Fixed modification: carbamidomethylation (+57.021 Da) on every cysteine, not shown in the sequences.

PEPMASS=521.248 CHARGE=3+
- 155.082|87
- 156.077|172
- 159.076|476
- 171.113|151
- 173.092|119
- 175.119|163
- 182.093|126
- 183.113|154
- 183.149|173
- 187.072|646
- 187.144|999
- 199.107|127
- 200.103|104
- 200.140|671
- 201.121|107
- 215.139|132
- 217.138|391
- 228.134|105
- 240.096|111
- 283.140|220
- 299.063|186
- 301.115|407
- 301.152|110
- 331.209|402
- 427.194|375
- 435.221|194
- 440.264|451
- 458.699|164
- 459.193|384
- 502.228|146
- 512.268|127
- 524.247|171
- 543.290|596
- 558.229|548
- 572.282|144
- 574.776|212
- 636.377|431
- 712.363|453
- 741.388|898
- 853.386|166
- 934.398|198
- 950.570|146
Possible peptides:
* GENITIQM(ox)SHGGSSK - near certain, 99%
Elemental formula: C62H104N20O25S | Calculated monoisotopic mass: 1560.7202 Da | Backbone bonds with an ion: 7 of 14 | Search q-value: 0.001 | Organism: Pseudomonas aeruginosa | Measured neutral mass: 1560.722 Da
Labelled peaks:
- 155.082|87 "n/a"
- 156.077|172 "n/a"
- 159.076|476 "a_2"
- 171.113|151 "n/a"
- 173.092|119 "n/a"
- 175.119|163 "n/a"
- 182.093|126 "n/a"
- 183.113|154 "n/a"
- 183.149|173 "n/a"
- 187.072|646 "b_2"
- 187.144|999 "n/a"
- 199.107|127 "n/a"
- 200.103|104 "n/a"
- 200.140|671 "n/a"
- 201.121|107 "n/a"
- 215.139|132 "n/a"
- 217.138|391 "n/a"
- 228.134|105 "n/a"
- 240.096|111 "n/a"
- 283.140|220 "n/a"
- 299.063|186 "n/a"
- 301.115|407 "b_3"
- 301.152|110 "n/a"
- 331.209|402 "n/a"
- 427.194|375 "n/a"
- 435.221|194 "y_5"
- 440.264|451 "n/a"
- 458.699|164 "y_9-H2O++"
- 459.193|384 "y_9-NH3++"
- 502.228|146 "n/a"
- 512.268|127 "n/a"
- 524.247|171 "y_10++"
- 543.290|596 "n/a"
- 558.229|548 "n/a"
- 572.282|144 "y_6"
- 574.776|212 "y_11++"
- 636.377|431 "n/a"
- 712.363|453 "n/a"
- 741.388|898 "n/a"
- 853.386|166 "n/a"
- 934.398|198 "y_9"
- 950.570|146 "n/a"
Probable co-eluting peptide: QATPTPDGVR/2 at m/z 521.27, with y_1 175.119, b_2 200.103, b_3 301.152, y_3 331.209, y_5 543.290, y_7 741.388

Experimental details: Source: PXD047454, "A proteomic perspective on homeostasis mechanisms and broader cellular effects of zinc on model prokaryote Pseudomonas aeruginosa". Sample species: Pseudomonas aeruginosa PAO1. Experimental condition: material: cells; medium: M9 minimal medium; time: 16 h (mid-log phase). The enzyme used for digestion was trypsin. Spectra were acquired on Q Exactive.